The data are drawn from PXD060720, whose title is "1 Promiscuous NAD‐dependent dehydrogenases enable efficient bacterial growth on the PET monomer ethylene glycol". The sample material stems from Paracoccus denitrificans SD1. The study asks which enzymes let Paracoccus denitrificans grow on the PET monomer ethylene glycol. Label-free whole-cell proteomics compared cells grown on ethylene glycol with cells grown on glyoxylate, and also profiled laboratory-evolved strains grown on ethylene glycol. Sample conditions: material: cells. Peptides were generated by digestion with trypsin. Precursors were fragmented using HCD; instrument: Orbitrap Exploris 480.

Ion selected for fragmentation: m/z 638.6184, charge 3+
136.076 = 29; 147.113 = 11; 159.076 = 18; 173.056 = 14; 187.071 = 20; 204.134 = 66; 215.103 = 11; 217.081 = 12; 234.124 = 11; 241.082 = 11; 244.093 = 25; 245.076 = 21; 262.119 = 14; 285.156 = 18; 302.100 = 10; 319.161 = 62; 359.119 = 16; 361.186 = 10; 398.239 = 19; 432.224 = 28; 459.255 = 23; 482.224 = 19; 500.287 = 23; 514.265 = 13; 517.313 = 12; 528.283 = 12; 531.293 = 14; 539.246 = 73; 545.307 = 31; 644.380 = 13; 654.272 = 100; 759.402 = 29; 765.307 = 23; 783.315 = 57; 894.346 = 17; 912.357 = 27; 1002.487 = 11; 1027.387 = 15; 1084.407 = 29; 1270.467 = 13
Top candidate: IGLNFVDAGDEEDGYDGK
Confidence: 0.99
Theoretical neutral mass: 1912.8327 Da
Error: +0.4 ppm
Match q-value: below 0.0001
Taxon: Paracoccus denitrificans
Precursor neutral mass: 1912.833 Da
Peak identities:
136.076 = 29 imm. Y; 147.113 = 11 y1; 159.076 = 18 int DA-CO; 173.056 = 14 int GD; 187.071 = 20 int DA; 204.134 = 66 y2; 215.103 = 11 int VD; 217.081 = 12 int DE-CO; 234.124 = 11 int NF-CO; 241.082 = 11 ?; 244.093 = 25 int DAG; 245.076 = 21 int DE; 262.119 = 14 int NF; 285.156 = 18 int GLN; 302.100 = 10 int GDE; 319.161 = 62 y3; 359.119 = 16 int DAGD; 361.186 = 10 int NFV; 398.239 = 19 b4; 432.224 = 28 int GLNF; 459.255 = 23 ?; 482.224 = 19 y4; 500.287 = 23 ?; 514.265 = 13 ?; 517.313 = 12 a5; 528.283 = 12 b5-NH3; 531.293 = 14 ?; 539.246 = 73 y5; 545.307 = 31 b5; 644.380 = 13 b6; 654.272 = 100 y6; 759.402 = 29 b7; 765.307 = 23 y7-H2O; 783.315 = 57 y7; 894.346 = 17 y8-H2O; 912.357 = 27 y8; 1002.487 = 11 b10; 1027.387 = 15 y9; 1084.407 = 29 y10; 1270.467 = 13 y12